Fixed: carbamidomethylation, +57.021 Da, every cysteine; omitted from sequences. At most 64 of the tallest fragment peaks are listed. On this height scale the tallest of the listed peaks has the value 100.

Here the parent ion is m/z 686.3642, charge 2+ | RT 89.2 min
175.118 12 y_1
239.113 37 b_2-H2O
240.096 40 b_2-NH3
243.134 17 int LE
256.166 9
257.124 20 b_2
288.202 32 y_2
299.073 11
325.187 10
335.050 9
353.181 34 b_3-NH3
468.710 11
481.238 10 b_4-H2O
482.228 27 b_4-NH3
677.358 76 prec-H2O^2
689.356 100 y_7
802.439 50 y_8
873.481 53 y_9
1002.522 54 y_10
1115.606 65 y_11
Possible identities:
* QQLEALGGSAELR | 0.99
Theoretical neutral mass: 1370.7154 Da
Error: -1.1 ppm
Matched intensity: 93%
Bond coverage: 7 of 12
Measured neutral mass: 1370.714 Da

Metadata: Sample details: organism: Synechococcus sp; material: cells; medium: Aquil synthetic seawater. Digested with trypsin. The measurements were made on Q Exactive.